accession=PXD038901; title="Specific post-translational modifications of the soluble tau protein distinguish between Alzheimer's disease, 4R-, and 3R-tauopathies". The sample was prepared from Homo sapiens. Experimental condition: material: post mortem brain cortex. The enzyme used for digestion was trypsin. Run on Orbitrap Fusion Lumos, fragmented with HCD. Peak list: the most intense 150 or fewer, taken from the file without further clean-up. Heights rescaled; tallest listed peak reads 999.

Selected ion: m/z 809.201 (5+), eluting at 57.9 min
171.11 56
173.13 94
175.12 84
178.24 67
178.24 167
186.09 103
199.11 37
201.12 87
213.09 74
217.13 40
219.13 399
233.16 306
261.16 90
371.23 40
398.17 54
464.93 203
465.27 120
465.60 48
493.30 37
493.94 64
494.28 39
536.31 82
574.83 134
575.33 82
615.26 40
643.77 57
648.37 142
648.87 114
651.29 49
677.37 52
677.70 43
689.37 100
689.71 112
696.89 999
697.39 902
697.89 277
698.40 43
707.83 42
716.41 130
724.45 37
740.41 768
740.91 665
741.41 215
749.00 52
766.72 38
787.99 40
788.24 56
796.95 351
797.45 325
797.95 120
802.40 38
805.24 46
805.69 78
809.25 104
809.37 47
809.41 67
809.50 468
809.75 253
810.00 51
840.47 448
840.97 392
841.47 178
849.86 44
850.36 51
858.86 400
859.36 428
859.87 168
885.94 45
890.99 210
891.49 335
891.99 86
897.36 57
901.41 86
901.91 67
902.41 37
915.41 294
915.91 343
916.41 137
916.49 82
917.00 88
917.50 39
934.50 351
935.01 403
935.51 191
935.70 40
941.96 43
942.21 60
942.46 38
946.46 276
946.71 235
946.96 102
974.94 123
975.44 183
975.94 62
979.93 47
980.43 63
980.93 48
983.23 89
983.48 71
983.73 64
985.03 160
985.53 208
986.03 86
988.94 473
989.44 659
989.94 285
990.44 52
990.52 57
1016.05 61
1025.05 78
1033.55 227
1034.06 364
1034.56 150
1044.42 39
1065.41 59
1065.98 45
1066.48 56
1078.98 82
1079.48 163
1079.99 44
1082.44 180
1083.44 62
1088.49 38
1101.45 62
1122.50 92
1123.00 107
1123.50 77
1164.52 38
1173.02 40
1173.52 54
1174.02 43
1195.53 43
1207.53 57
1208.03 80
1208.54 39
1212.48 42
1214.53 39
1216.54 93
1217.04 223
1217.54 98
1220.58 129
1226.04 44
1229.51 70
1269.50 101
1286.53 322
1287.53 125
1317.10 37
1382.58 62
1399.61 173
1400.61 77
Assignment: LFDQFFGEHLLESDLFPTSTSLSPFYLRPPSFLR and a potassium ion in place of a proton (+37.956 Da), position not fixed by the fragments (confidence 40%)
Observed mass: 4040.969 Da
Ions assigned: internal PT-CO (171.11); internal SL-CO (173.13); y1 (175.12); internal PT (199.11); internal SL (201.12); a2 (233.16); b2 (261.16); y11+++ (464.93); y11+++ 13C (465.27); y11+++ 13C2 (465.60); y8++ (493.30); y12+++ (493.94); y12+++ 13C (494.28); y9++ (574.83); y9++ 13C (575.33); y10++ (648.37); y10++ 13C (648.87); y18+++ (689.37); y18+++ 13C (689.71); y11++ (696.89); y11++ 13C (697.39); y11++ 13C2 (697.89); y11++ 13C3 (698.40); y6 (716.41); y12++ (740.41); y12++ 13C (740.91); y12++ 13C2 (741.41); y13++ (796.95); y13++ 13C (797.45); y13++ 13C2 (797.95); y14++ (840.47); y14++ 13C (840.97); y14++ 13C2 (841.47); b14-H2O++ (849.86); b14-NH3++ (850.36); b14++ (858.86); b14++ 13C (859.36); b14++ 13C2 (859.87); y15++ (890.99); y15++ 13C (891.49); y15++ 13C2 (891.99); b15++ (915.41); b15++ 13C (915.91); b15++ 13C2 (916.41); y16++ (934.50); y16++ 13C (935.01); y16++ 13C2 (935.51); b16-H2O++ (979.93); b16-NH3++ (980.43); b16-NH3++ 13C (980.93); y17++ (985.03); y17++ 13C (985.53); y17++ 13C2 (986.03); b16++ (988.94); b16++ 13C (989.44); b16++ 13C2 (989.94); b16++ 13C3 (990.44); y18-NH3++ (1025.05); y18++ (1033.55); y18++ 13C (1034.06); y18++ 13C2 (1034.56); b18-H2O++ (1078.98); b18-NH3++ (1079.48); b18-NH3++ 13C (1079.99); b19-H2O++ (1122.50); b19-H2O++ 13C (1123.00); b19-H2O++ 13C2 (1123.50); b20-H2O++ (1173.02); b20-H2O++ 13C (1173.52); b20-H2O++ 13C2 (1174.02); b21-H2O++ (1216.54); b21-NH3++ (1217.04); b21-NH3++ 13C (1217.54); b23-NH3++ (1317.10)